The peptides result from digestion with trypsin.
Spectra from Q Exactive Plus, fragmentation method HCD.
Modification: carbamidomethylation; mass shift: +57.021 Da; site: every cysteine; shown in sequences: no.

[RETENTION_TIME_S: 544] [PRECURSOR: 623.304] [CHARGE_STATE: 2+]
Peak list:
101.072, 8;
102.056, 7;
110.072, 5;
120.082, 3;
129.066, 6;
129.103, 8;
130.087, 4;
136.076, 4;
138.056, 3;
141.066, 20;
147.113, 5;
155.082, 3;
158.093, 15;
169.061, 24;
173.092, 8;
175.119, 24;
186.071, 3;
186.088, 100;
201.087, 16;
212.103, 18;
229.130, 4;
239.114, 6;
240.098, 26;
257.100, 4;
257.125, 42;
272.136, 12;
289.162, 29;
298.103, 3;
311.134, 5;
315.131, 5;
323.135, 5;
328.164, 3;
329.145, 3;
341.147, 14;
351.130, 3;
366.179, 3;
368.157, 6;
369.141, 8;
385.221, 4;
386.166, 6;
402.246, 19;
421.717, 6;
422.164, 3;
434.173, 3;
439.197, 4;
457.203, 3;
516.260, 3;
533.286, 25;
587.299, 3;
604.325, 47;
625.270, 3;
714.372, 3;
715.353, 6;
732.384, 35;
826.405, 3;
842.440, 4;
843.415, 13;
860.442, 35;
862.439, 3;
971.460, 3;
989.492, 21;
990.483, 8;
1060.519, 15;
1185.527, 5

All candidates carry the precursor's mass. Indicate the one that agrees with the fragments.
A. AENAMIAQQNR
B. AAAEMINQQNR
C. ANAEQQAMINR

Choice C, ANAEQQAMINR.

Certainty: firm
Explained peaks:
175.119  y(1)
289.162  y(2)
402.246  y(3)
533.286  y(4)
604.325  y(5)
732.384  y(6)
860.442  y(7)
989.492  y(8)
1060.519  y(9)
186.088  b(2)
257.125  b(3)
386.166  b(4)
272.136  y(2)-NH3
385.221  y(3)-NH3
516.260  y(4)-NH3
587.299  y(5)-NH3
715.353  y(6)-NH3
843.415  y(7)-NH3
169.061  b(2)-NH3
239.114  b(3)-H2O
240.098  b(3)-NH3
368.157  b(4)-H2O
369.141  b(4)-NH3
158.093  a(2)
229.130  a(3)
173.092  internal AE-CO
201.087  internal AE
311.134  internal AEQ-H2O
315.131  internal NAE
328.164  internal QQA
329.145  internal AEQ
457.203  internal AEQQ
101.072  Q immonium
102.056  E immonium
990.483  y(8) iso1